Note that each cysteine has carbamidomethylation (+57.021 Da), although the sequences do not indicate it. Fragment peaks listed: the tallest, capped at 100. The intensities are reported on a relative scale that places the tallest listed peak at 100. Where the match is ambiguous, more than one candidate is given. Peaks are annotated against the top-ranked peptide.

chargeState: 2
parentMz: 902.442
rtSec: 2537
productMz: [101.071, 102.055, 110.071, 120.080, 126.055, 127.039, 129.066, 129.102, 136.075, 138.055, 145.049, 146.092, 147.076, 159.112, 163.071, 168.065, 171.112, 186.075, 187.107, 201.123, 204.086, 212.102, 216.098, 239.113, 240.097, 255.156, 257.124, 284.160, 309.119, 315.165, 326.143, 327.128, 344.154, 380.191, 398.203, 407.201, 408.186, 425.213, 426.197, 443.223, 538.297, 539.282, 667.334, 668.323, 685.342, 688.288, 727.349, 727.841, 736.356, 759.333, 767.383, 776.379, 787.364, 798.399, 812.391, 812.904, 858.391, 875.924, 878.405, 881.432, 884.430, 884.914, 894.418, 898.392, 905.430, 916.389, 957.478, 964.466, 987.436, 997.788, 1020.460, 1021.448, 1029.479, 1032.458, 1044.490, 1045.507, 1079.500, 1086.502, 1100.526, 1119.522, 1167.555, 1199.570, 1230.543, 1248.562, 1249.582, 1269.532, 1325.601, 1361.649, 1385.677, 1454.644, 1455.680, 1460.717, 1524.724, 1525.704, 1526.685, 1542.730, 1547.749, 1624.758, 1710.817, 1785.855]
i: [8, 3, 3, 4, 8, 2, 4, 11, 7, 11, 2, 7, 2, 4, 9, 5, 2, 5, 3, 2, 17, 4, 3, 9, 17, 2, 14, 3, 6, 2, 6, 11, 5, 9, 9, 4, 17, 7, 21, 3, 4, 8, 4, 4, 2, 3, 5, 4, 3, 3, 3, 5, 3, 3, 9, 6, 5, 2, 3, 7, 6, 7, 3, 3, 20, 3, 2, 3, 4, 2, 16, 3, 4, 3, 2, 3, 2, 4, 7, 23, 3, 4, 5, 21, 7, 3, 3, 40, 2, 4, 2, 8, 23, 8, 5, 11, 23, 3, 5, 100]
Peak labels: 163.071 (y2 +SG); 776.379 (y8); 905.430 (y9 +E); 1020.460 (y10 +D); 1119.522 (y11 +V); 1248.562 (y12 +E); 1361.649 (y13 +L); 1460.717 (y14 +V); 1547.749 (y15 +S); 257.124 (b2 +QQ); 344.154 (b3 +S); 443.223 (b4 +V); 685.342 (b6 +LE); 736.356 (b13(2+)); 1542.730 (b14 +A); 315.165 (y4-18); 239.113 (b2-18); 240.097 (b2-17); 326.143 (b3-18); 327.128 (b3-17); 425.213 (b4-18); 426.197 (b4-17); 538.297 (b5-18); 539.282 (b5-17); 667.334 (b6-18); 668.323 (b6-17); 767.383 (b7-17); 881.432 (b8-18); 1167.555 (b10-17); 727.349 (b13-18(2+)); 727.841 (b13-17(2+)); 1524.724 (b14-18); 1525.704 (b14-17); 1710.817 (b16-18); 101.071 (a1); 159.112 (internal SV-28); 171.112 (internal AV); 187.107 (internal SV); 216.098 (internal QS); 102.055 (imm(E))
Top candidate: QQSVLEVDERGTEAVSG (secure)
Modified residues: none
Calculated monoisotopic mass: 1802.8646 Da
Intensity explained: 49%
Bond coverage: 11 of 16
Protein's organism: Mus musculus
Observed mass: 1802.869 Da
Order not fixed by the main ion series: R10-E13, S16-G17

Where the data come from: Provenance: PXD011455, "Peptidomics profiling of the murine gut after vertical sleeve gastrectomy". Material from Mus musculus was analysed. The sample: extract: 80% acetonitrile supernatant, HLB solid phase extraction, reduced and alkylated peptides. No enzymatic digestion preceded the measurement of these peptides. Recorded on Q Exactive.